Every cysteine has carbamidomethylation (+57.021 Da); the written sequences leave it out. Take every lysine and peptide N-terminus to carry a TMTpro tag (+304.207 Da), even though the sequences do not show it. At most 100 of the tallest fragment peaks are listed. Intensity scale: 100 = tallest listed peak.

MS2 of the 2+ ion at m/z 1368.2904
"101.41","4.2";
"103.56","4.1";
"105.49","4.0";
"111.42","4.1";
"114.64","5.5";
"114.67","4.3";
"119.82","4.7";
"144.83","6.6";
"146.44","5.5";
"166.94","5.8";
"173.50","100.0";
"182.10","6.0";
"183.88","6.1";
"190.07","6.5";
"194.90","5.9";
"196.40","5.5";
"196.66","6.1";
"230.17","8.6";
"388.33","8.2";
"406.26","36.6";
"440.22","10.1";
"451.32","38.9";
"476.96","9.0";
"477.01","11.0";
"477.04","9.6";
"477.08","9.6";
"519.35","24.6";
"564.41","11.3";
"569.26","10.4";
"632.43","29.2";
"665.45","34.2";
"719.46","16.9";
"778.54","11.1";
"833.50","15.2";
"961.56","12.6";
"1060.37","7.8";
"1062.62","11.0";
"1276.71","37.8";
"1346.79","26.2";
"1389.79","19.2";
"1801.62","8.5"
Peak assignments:
| m/z | ion |
|---|---|
| 451.32 | y1 |
| 1276.71 | b9 |
| 406.26 | b1 |
| 665.45 | y3 |
| 632.43 | b3 |
| 1346.79 | y9 |
| 519.35 | b2 |
| 1389.79 | b10 |
| 719.46 | b4 |
| 833.50 | b5 |
| 961.56 | b6 |
| 564.41 | y2 |
| 778.54 | y4 |
| 1062.62 | b7 |
| 569.26 | internal PENVE |
| 440.22 | internal PENV |
Candidate: TILSNQTVDIPENVEITLK [confident, 99%]
Mods: only the fixed ones
Error: +1.8 ppm
Bond coverage: 13 of 18
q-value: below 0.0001
Observed mass: 2734.566 Da
Residues whose order the peaks leave open: V8-D9, P11-E15

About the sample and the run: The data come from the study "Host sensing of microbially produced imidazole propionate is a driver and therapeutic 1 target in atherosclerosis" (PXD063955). Sampled organism(s): Mus musculus. The proteins underwent trypsin digestion. Mass spectrometer Orbitrap Fusion, fragmentation HCD.